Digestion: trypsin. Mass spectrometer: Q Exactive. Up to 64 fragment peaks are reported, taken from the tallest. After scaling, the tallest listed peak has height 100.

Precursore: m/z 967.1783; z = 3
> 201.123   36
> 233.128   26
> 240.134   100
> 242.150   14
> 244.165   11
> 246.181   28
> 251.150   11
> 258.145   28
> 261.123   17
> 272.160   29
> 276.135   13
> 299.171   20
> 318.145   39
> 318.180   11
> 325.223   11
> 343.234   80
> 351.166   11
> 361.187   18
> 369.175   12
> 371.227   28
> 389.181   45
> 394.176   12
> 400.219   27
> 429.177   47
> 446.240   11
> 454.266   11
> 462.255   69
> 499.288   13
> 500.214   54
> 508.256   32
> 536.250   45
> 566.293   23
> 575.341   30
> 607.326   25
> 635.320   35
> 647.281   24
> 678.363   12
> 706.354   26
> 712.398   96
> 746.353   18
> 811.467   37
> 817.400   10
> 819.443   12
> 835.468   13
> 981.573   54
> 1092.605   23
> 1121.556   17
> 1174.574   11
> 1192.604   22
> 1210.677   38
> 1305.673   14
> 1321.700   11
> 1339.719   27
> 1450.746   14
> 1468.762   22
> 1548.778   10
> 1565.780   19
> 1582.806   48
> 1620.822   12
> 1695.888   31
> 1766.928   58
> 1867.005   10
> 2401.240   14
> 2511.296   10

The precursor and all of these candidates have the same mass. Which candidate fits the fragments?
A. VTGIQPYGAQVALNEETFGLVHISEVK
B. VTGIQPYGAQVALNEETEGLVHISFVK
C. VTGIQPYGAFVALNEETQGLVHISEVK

Answer: C, VTGIQPYGAFVALNEETQGLVHISEVK. Matching b and y ions: 12 for A, 7 for B and 18 for C.

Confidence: very high
Peaks accounted for:
b3-H2O: 240.134
y6: 712.398
a4: 343.234
y4: 462.255
y16: 1766.928
y9: 981.573
y14: 1582.806
internal QPY: 389.181
internal PYGAF: 536.250
internal PYG: 318.145
y11: 1210.677
y7: 811.467
b2: 201.123
internal PYGAFV: 635.320
y15: 1695.888
y5: 575.341
internal TGI: 272.160
y2: 246.181
b3: 258.145
b4: 371.227
internal TGIQ: 400.219
y12: 1339.719
internal PY-CO: 233.128
y10-NH3: 1092.605
y13: 1468.762
y22-NH3++: 1192.604
internal GIQ: 299.171
y14-NH3: 1565.780
internal PY: 261.123
internal IQ: 242.150
y13-H2O: 1450.746
y22: 2401.240
internal GAF: 276.135
b5: 499.288
y24++: 1321.700
internal HI: 251.150
internal AFV: 318.180
y8-NH3++: 454.266
y23-H2O: 2511.296